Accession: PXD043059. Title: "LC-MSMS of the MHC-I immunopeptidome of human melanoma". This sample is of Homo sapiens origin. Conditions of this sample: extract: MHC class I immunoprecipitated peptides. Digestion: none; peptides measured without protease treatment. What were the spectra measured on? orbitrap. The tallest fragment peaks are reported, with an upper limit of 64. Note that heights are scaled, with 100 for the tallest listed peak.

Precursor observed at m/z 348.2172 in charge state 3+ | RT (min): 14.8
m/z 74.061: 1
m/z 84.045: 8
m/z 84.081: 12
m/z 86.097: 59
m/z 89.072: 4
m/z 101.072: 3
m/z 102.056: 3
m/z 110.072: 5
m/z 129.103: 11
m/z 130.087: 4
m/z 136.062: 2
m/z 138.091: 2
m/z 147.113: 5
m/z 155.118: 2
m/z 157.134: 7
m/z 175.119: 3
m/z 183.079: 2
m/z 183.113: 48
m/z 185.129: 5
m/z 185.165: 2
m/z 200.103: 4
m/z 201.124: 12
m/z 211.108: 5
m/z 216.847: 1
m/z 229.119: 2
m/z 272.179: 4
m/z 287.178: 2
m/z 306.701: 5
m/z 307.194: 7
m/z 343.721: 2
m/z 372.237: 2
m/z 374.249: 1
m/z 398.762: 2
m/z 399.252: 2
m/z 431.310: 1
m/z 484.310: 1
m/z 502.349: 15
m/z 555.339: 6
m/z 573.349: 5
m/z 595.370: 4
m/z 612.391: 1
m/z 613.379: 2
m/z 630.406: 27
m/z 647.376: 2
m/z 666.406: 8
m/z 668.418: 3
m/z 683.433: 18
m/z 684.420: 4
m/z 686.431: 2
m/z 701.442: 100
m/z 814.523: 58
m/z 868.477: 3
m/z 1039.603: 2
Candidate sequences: {"EVIAQARKK": "high"}
Mods: none; Molecular formula: C45H83N15O13; Monoisotopic mass: 1041.6295 Da; Mass error: +0.3 ppm; Matched intensity: 72%; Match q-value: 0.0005
Fragment matches:
m/z 74.061: 1 <y(1)^2+>
m/z 84.045: 8 <imm(E-18)>
m/z 84.081: 12 <imm(K-17)>
m/z 86.097: 59 <imm(L/I)>
m/z 89.072: 4 <unassigned>
m/z 101.072: 3 <imm(Q)>
m/z 102.056: 3 <a(1)>
m/z 110.072: 5 <unassigned>
m/z 129.103: 11 <y(1)-18>
m/z 130.087: 4 <y(1)-17>
m/z 136.062: 2 <unassigned>
m/z 138.091: 2 <unassigned>
m/z 147.113: 5 <y(1)>
m/z 155.118: 2 <unassigned>
m/z 157.134: 7 <int. IA-28>
m/z 175.119: 3 <unassigned>
m/z 183.079: 2 <unassigned>
m/z 183.113: 48 <unassigned>
m/z 185.129: 5 <int. IA>
m/z 185.165: 2 <unassigned>
m/z 200.103: 4 <int. AQ>
m/z 201.124: 12 <a(2)>
m/z 211.108: 5 <b(2)-18>
m/z 216.847: 1 <unassigned>
m/z 229.119: 2 <b(2)>
m/z 272.179: 4 <y(7)^3+>
m/z 287.178: 2 <unassigned>
m/z 306.701: 5 <unassigned>
m/z 307.194: 7 <y(5)-17^2+>
m/z 343.721: 2 <unassigned>
m/z 372.237: 2 <unassigned>
m/z 374.249: 1 <unassigned>
m/z 398.762: 2 <unassigned>
m/z 399.252: 2 <y(7)-17^2+>
m/z 431.310: 1 <y(3)>
m/z 484.310: 1 <unassigned>
m/z 502.349: 15 <y(4)>
m/z 555.339: 6 <unassigned>
m/z 573.349: 5 <unassigned>
m/z 595.370: 4 <unassigned>
m/z 612.391: 1 <unassigned>
m/z 613.379: 2 <y(5)-17>
m/z 630.406: 27 <y(5)>
m/z 647.376: 2 <unassigned>
m/z 666.406: 8 <unassigned>
m/z 668.418: 3 <unassigned>
m/z 683.433: 18 <unassigned>
m/z 684.420: 4 <y(6)-17>
m/z 686.431: 2 <unassigned>
m/z 701.442: 100 <y(6)>
m/z 814.523: 58 <y(7)>
m/z 868.477: 3 <unassigned>
m/z 1039.603: 2 <unassigned>